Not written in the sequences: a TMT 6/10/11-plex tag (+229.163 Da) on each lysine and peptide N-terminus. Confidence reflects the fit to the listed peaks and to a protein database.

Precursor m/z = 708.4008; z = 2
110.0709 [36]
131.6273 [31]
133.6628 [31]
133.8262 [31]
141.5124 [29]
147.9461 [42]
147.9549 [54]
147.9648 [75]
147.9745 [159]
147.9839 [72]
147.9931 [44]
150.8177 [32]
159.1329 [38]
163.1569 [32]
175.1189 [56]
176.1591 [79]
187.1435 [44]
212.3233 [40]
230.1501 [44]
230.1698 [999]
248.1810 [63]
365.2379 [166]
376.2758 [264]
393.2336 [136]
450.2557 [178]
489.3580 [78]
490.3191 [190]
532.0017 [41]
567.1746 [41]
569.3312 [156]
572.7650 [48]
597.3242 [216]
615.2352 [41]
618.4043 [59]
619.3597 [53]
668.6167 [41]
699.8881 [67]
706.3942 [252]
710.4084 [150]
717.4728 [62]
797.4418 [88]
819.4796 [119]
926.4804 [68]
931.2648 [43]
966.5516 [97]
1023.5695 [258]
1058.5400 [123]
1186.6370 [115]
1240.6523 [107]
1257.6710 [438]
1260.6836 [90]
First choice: YGFLSENK [very high]
Modifications: only the fixed ones
Elemental formula: C60[13C]8H104N12[15N]2O18
Theoretical neutral mass: 1414.7862 Da
Intensity explained: 59%
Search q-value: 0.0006
Peptide ends: one end was not made by the enzyme
Order not shown by the fragments: none
Ion assignments:
cleaved tag 230.1698
a1 365.2379
y1 376.2758
b1 393.2336
b2 450.2557
y2 490.3191
a3 569.3312
b3 597.3242
y3 619.3597
parent-17^2 699.8881
y4 706.3942
b4 710.4084
b5 797.4418
y5 819.4796
b6 926.4804
y6 966.5516
y7 1023.5695

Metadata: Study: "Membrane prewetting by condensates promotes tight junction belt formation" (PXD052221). Organism(s): Canis lupus familiaris. Experimental condition: strain: MDCK-II. The peptides result from digestion with trypsin. The instrument was Orbitrap Fusion Lumos.